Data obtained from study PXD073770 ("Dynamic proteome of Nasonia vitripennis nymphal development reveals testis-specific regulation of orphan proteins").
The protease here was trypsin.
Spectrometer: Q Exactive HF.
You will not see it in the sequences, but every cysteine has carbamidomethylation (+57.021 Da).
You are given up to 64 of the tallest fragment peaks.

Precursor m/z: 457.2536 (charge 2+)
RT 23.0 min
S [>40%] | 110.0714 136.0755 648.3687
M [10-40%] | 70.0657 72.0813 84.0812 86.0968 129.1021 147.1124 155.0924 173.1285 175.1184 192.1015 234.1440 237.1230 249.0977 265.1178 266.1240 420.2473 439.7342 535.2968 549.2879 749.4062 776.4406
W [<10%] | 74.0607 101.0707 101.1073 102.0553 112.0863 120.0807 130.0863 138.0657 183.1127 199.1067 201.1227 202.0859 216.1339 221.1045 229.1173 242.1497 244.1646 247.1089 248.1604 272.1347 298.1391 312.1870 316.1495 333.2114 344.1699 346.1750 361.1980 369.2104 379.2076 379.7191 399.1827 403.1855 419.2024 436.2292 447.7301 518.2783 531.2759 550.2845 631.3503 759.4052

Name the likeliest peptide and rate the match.
HQLVFNR (confidence 99%)

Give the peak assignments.
V immonium (72.08), L/I immonium (86.10), Q immonium (101.07), H immonium (110.07), R-NH3 immonium (112.09), F immonium (120.08), y1 (175.12), b2-NH3 (249.10), b2 (266.12), y2-NH3 (272.13), b3-H2O (361.20), b3 (379.21), y3-NH3 (419.20), y3 (436.23), y4 (535.30), y5-NH3 (631.35), y6-NH3 (759.41), y6 (776.44)
Apparently also in the isolation window: YTVESVSK/2 at m/z 456.74, with y1 (147.11), y2 (234.14), b2 (265.12), y3 (333.21), y4 (420.25), y5 (549.29), y7 (749.41)